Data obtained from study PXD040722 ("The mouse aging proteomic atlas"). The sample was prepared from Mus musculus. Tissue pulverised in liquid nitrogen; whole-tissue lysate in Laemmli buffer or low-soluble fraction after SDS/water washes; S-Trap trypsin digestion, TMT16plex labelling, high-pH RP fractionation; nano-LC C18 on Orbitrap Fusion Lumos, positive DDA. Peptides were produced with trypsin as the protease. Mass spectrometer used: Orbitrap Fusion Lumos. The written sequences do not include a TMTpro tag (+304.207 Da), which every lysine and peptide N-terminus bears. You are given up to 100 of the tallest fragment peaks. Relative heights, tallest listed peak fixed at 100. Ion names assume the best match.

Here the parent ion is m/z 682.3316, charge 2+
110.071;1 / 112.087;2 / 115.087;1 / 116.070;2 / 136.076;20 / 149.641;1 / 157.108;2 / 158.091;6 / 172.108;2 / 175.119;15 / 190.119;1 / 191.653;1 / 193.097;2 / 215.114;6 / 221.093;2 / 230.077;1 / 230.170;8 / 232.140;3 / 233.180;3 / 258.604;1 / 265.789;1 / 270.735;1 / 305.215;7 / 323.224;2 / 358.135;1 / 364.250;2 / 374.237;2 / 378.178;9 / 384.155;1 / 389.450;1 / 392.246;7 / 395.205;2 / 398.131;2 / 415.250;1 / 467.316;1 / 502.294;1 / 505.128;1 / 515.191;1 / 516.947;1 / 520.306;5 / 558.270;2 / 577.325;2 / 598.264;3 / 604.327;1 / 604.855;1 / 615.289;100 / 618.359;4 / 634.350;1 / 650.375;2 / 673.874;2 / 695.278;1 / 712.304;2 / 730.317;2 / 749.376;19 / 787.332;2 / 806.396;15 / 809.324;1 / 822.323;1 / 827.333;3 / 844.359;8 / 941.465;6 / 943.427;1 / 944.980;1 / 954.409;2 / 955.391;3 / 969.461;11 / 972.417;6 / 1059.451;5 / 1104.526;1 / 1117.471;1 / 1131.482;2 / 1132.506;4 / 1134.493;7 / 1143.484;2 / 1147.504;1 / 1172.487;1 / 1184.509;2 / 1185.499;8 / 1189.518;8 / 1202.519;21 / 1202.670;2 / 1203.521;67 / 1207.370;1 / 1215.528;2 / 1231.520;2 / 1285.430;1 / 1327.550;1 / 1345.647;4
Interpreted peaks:
- 175.119: y1
- 232.140: y2
- 395.205: y3
- 558.270: y4
- 615.289: y5
- 730.317: y6
- 787.332: y7
- 844.359: y8
- 972.417: y9
- 392.246: b1
- 520.306: b2
- 577.325: b3
- 634.350: b4
- 749.376: b5
- 806.396: b6
- 969.461: b7
- 157.108: y1-H2O
- 158.091: y1-NH3
- 215.114: y2-NH3
- 378.178: y3-NH3
- 598.264: y5-NH3
- 712.304: y6-H2O
- 827.333: y8-NH3
- 954.409: y9-H2O
- 955.391: y9-NH3
- 502.294: b2-H2O
- 364.250: a1
- 941.465: a7
- 193.097: internal GY-CO
- 221.093: internal GY
- 230.077: internal GGD
- 358.135: internal QGGD
- 384.155: internal GYY
- 112.087: immonium R-NH3
- 136.076: immonium Y
- 305.215: whole tag
First choice: SQGGDGYYGR, probability 0.99
Monoisotopic mass: 1362.6489 Da
Precursor error: -0.2 ppm
Matched intensity: 59%
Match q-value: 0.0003
Precursor neutral mass: 1362.649 Da
Residues the ladder does not order: none